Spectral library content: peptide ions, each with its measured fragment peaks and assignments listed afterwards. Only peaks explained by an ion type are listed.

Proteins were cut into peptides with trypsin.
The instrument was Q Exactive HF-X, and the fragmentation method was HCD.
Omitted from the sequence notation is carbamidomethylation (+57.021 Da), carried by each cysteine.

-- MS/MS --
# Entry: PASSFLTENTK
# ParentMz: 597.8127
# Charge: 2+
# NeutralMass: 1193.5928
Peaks
> 120.083;181 = imm F
> 129.104;323 = y1-H2O
> 141.104;999 = a2
> 147.115;196 = y1
> 169.100;978 = b2
> 256.133;326 = b3
> 325.155;136 = b4-H2O
> 362.209;240 = y3
> 491.251;161 = y4
> 588.807;249 = precursor-H2O²⁺
> 589.298;192 = precursor-NH3²⁺
> 592.302;352 = y5
> 705.389;350 = y6
> 852.457;249 = y7
> 939.491;242 = y8
> 1026.525;880 = y9
> 1097.561;470 = y10
Reliability: secure, 99%

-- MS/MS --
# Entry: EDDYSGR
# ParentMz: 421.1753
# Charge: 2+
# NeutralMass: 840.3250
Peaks
> 102.057;130 = a1
> 136.078;719 = imm Y
> 158.095;57 = y1-NH3
> 175.122;108 = y1
> 215.117;34 = y2-NH3
> 217.085;66 = a2
> 227.069;197 = b2-H2O
> 232.144;394 = y2
> 251.106;172 = YS internal
> 302.151;34 = y3-NH3
> 319.177;999 = y3
> 342.097;92 = b3-H2O
> 482.243;302 = y4
> 579.258;40 = y5-H2O
> 597.266;262 = y5
> 712.301;93 = y6
Reliability: secure, 99%

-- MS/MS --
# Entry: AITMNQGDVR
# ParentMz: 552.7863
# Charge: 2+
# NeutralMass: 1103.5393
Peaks
> 101.073;85 = imm Q
> 157.136;999 = a2
> 175.121;124 = y1
> 185.131;432 = b2
> 205.104;266 = TM-CO internal
> 233.099;122 = TM internal
> 268.171;122 = b3-H2O
> 274.191;714 = y2
> 286.181;233 = b3
> 446.243;178 = y4
> 574.301;161 = y5
> 671.321;77 = y6-NH3
> 688.348;641 = y6
> 819.388;297 = y7
> 920.439;938 = y8
Reliability: secure, 99%

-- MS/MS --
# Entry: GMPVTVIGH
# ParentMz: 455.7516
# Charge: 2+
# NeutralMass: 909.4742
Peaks
> 110.073;204 = imm H
> 156.079;469 = y1
> 161.077;438 = a2
> 189.072;127 = b2
> 213.101;407 = y2
> 298.181;181 = PVT internal
> 326.187;409 = y3
> 352.713;230 = y7-H2O²⁺
> 361.718;934 = y7²⁺
> 397.251;175 = PVTV internal
> 425.258;141 = y4
> 526.306;999 = y5
> 625.377;282 = y6
> 722.431;324 = y7
Reliability: secure, 99%